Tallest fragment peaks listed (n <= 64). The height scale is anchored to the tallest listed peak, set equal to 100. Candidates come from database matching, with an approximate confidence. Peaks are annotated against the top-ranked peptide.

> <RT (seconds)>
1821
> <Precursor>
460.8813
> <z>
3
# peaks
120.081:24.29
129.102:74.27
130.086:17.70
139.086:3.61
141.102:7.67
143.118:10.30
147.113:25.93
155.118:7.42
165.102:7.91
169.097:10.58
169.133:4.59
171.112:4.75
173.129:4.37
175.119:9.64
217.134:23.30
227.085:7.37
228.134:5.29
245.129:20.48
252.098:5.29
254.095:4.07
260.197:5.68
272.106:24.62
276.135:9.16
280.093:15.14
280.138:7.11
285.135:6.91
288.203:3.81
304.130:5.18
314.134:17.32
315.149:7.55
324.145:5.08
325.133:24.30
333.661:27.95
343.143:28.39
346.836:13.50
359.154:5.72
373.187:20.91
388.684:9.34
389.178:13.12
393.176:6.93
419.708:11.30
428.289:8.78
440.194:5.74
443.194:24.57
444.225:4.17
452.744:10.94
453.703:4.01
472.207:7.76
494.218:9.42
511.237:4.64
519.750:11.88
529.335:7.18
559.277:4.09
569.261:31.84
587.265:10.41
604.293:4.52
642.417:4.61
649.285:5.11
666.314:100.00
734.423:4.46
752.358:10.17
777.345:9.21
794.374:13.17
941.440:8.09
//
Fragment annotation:
- y1+, 175.119
- y3+, 472.207
- y4+, 569.261
- y4++, 285.135
- y5+, 666.314
- y5++, 333.661
- y6+, 794.374
- y7+, 941.440
- y8++, 519.750
- y8+++, 346.836
- b2+, 272.106
- b3+, 343.143
- b4+, 440.194
- b5+, 587.265
- y5-NH3+, 649.285
- y6-NH3+, 777.345
- y6-NH3++, 389.178
- y8-NH3++, 511.237
- b2-H2O+, 254.095
- b3-H2O+, 325.133
- a3+, 315.149
- int(AP-CO), 141.102
- int(AP), 169.097
- int(PF-CO), 217.134
- int(PF), 245.129
- int(FQ), 276.135
- int(PFQ), 373.187
- int(APFQ), 444.225
- immonium F, 120.081
Interpretation: C(+39.99)KAPFQPPHC(+57.02)R
How sure: 0.75
Other candidates: none in contention
Neutral mass: 1379.622 Da

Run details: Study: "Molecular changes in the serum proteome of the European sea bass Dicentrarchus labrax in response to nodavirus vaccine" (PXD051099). Source species: Dicentrarchus labrax. Experimental condition: material: blood serum. Digestion enzyme: trypsin. The mass spectrometer used for acquisition was Orbitrap Exploris 480.